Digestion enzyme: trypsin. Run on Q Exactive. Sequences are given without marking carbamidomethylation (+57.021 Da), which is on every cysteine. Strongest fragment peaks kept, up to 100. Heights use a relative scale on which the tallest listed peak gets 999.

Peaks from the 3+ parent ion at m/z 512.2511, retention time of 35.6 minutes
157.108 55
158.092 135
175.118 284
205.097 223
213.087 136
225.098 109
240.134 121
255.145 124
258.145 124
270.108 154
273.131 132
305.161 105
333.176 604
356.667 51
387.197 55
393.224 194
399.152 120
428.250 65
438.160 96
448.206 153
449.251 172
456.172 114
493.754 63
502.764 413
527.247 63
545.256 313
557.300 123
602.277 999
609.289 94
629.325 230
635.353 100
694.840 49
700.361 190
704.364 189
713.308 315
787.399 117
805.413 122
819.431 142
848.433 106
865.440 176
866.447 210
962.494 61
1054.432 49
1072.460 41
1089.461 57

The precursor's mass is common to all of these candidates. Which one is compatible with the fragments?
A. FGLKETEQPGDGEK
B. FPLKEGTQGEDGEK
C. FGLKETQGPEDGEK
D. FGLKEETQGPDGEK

Pick D, FGLKEETQGPDGEK.

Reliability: almost certain
Identified fragments: b2 (205.10); PD internal (213.09); y2-H2O (258.15); GPD internal (270.11); y5++ (273.13); y3 (333.18); y7-H2O++ (356.67); PDGE internal (399.15); GLKE internal (428.25); y4 (448.21); y5-H2O (527.25); y5 (545.26); b5-H2O (557.30); y6 (602.28); y11++ (609.29); b6 (704.36); y7-NH3 (713.31); b7-H2O (787.40); b7 (805.41); y10-NH3 (1072.46); y10 (1089.46)
Probably co-isolated: RTELEAFR [z=2] - y1 (175.12); b3 (387.20); y3 (393.22); b5 (629.33); y5 (635.35); b6 (700.36); y7 (865.44)